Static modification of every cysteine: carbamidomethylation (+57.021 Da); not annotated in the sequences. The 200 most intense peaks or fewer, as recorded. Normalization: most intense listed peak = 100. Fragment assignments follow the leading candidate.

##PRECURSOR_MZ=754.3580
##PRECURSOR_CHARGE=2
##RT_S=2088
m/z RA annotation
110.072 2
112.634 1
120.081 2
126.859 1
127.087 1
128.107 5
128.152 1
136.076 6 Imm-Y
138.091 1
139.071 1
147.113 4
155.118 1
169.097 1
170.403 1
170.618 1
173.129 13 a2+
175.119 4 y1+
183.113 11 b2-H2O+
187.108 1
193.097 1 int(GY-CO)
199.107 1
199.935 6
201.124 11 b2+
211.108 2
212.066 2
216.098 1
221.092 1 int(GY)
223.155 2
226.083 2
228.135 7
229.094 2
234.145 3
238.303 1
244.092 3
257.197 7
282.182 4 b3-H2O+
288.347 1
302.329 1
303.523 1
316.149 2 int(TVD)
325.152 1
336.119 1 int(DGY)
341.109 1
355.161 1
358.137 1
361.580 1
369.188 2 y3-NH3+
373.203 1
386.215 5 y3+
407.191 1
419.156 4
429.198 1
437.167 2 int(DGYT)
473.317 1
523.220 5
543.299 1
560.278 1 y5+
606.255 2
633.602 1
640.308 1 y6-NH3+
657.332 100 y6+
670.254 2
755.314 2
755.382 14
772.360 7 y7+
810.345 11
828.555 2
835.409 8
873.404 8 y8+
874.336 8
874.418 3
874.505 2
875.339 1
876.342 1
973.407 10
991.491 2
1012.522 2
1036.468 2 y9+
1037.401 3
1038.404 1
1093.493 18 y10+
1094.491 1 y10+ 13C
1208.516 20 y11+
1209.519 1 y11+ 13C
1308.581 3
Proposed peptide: VTVDGYTDPSSPNR (99%)
Elemental formula: C63H98N18O25
Theoretical neutral mass: 1506.6951 Da
Mass error: +4.2 ppm
Cleavages seen: 10 of 13
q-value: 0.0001
Protein match: Mothers against decapentaplegic homolog (Smad4, Q6UEH7)
Position in protein: 491-504
Neutral mass: 1506.701 Da

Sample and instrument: Sampled organism(s): Schistosoma mansoni. Sample details: material: esophageal fragment; time: adult, 45 days after mouse infection. Proteins were subjected to digestion with trypsin.